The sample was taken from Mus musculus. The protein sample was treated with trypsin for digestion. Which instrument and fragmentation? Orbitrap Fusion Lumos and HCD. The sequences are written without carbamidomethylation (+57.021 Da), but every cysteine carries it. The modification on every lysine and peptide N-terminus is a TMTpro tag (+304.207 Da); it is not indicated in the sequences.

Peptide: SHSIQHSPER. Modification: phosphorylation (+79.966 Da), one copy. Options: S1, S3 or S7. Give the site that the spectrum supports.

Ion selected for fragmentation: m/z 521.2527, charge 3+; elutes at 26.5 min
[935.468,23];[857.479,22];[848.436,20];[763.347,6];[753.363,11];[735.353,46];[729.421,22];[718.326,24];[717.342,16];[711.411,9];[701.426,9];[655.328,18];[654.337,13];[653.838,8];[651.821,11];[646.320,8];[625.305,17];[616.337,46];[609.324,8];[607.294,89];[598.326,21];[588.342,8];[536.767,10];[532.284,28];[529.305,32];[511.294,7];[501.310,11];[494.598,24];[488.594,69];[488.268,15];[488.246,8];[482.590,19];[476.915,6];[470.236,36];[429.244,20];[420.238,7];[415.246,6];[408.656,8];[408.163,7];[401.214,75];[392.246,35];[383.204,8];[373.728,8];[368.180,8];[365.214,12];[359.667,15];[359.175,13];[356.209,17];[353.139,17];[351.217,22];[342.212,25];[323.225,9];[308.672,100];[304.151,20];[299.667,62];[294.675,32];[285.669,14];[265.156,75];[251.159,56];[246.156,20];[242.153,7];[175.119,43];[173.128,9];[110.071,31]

Evidence: b3^2 at 308.672, b3 at 616.337 and b5 at 857.479. Fits S7. Does not fit S3. When tested against b2^2 at 265.156, b3^2 at 308.672 and b3 at 616.337, the placement at S7 holds and the placement at S1 does not. The modification is on S7: SHSIQHS(ph)PER.

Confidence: 0.99
What each peak is: y1 = 175.119 | y3 = 401.214 | y5^2 = 353.139 | b1 = 392.246 | b2 = 529.305 | b2^2 = 265.156 | b3 = 616.337 | b3^2 = 308.672 | b4 = 729.421 | b4^2 = 365.214 | b5 = 857.479 | b5^2 = 429.244 | y3-H2O = 383.204 | y4-H3PO4 = 470.236 | y5-H3PO4 = 607.294 | y5-H3PO4^2 = 304.151 | y6-H3PO4 = 735.353 | y6-H3PO4^2 = 368.180 | y6-H2O^2 = 408.163 | y6-NH3^2 = 408.656 | y7-H3PO4 = 848.436 | y8-H3PO4 = 935.468 | y9-H3PO4^2 = 536.767 | b2-H2O = 511.294 | b3-H2O = 598.326 | b3-H2O^2 = 299.667 | b4-H2O = 711.411 | b4-H2O^2 = 356.209 | b5-H2O^2 = 420.238 | b7-H3PO4^2 = 532.284 | a2 = 501.310 | a3 = 588.342 | a4 = 701.426 | p-H3PO4^3 = 488.594 | imm H = 110.071